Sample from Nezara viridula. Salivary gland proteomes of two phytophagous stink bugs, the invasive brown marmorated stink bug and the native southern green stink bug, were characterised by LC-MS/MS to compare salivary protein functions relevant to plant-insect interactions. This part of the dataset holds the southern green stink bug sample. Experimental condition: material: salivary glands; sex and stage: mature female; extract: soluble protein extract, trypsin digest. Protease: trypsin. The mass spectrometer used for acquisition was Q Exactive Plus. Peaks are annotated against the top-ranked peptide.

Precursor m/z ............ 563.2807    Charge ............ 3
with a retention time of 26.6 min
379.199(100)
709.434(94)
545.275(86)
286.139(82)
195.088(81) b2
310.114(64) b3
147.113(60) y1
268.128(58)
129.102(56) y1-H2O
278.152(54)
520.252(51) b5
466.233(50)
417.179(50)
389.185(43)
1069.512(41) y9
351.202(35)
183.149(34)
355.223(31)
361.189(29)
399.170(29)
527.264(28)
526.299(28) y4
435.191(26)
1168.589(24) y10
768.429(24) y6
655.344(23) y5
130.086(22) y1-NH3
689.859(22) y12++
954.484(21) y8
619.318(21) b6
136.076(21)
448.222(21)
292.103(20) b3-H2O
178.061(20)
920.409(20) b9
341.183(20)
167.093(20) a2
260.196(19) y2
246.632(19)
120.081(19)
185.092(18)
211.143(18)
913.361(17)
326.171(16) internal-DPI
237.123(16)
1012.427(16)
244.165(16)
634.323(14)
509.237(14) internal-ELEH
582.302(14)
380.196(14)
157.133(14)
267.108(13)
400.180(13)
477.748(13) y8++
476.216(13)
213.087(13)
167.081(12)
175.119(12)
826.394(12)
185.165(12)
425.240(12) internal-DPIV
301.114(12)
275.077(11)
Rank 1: GHDPIVDGELEHEIK
Conf.: firm
Chemical formula: C73H114N20O26
Precursor mass error: -0.6 ppm
Matched intensity: 35%
Bond coverage: 10 of 14
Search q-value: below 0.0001
Measured neutral mass: 1686.820 Da